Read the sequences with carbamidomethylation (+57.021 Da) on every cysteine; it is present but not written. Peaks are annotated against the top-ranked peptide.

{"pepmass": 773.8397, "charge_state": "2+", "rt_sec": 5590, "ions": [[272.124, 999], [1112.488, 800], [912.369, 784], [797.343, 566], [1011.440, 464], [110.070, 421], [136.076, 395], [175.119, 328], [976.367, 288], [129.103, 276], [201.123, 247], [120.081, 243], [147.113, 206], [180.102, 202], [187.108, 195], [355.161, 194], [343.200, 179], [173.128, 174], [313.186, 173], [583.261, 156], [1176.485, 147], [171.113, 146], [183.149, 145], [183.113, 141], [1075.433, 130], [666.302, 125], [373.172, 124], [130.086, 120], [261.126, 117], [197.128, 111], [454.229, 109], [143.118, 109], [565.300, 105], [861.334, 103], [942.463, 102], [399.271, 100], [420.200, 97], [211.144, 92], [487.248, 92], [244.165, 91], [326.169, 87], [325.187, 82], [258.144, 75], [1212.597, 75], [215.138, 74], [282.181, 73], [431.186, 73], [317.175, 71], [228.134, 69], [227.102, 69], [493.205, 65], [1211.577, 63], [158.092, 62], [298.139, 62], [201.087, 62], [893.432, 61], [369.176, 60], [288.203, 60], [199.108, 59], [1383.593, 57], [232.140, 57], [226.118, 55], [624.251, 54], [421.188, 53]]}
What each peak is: a2 129.103, imm(Y) 136.076, y1-NH3 158.092, y1 175.119, b3 272.124, internal-GDVT 373.172, y4 420.200, b5-H2O 454.229, y5 583.261, y7-CH4SO 797.343, y7 861.334, y8-CH4SO 912.369, y8 976.367, y9-CH4SO 1011.440, y9 1075.433, y10-CH4SO 1112.488, y10 1176.485, y13-CH4SO 1383.593
Top candidate: VGDVTVDM(ox)MYGGMR - 55% or VGDVTVDMM(ox)YGGMR - 45%
Too few site-determining ions to place the modification firmly.
From protein: Citrate synthase (A0A3Q0KVH9)
Observed mass: 1545.665 Da

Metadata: Sample: Schistosoma mansoni. Recorded for this sample: material: male head; time: adult, 45 days after mouse infection; sex: male. Peptides were produced with trypsin as the protease.